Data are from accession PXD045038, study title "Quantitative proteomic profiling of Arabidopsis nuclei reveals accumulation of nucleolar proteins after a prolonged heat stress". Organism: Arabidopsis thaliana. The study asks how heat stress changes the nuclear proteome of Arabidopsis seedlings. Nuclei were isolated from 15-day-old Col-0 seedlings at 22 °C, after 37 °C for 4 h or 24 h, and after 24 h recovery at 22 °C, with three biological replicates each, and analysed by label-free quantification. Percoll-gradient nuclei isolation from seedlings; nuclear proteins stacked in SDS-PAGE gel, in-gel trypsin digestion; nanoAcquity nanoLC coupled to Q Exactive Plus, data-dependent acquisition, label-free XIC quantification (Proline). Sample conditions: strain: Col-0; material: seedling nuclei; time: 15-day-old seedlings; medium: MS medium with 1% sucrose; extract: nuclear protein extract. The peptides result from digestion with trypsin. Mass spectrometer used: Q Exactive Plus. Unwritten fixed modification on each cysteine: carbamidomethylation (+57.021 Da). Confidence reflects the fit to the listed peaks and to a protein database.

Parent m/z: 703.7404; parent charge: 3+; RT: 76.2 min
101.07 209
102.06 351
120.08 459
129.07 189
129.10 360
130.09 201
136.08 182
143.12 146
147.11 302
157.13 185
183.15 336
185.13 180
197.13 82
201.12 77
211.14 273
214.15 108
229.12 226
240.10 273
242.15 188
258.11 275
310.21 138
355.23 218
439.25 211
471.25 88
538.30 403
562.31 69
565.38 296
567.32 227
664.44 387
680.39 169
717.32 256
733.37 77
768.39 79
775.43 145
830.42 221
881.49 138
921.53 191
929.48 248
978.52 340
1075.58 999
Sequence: QILPLVEQLPPLYMDLVK (prob. 99%)
PTMs: none; Elemental formula: C100H165N21O26S; Theoretical neutral mass: 2108.1955 Da; Matched intensity: 75%; Backbone bonds with an ion: 10 of 17; Observed mass: 2108.199 Da
Peak identities:
- 147.11: y(1) +K
- 768.39: y(6)
- 881.49: y(7) +L
- 978.52: y(8) +P
- 1075.58: y(9) +P
- 538.30: y(9)²⁺
- 242.15: b(2) +QI
- 355.23: b(3) +L
- 565.38: b(5) +PL
- 664.44: b(6) +V
- 921.53: b(8) +EQ
- 129.10: y(1)-H2O
- 130.09: y(1)-NH3
- 101.07: a(1)
- 214.15: a(2)
- 183.15: int LP-CO
- 201.12: int VE-CO
- 211.14: int LP
- 229.12: int VE
- 240.10: int EQ-H2O
- 258.11: int EQ
- 310.21: int PLV
- 439.25: int PLVE
- 567.32: int PLVEQ
- 680.39: int PLVEQL
- 102.06: E immonium
- 136.08: Y immonium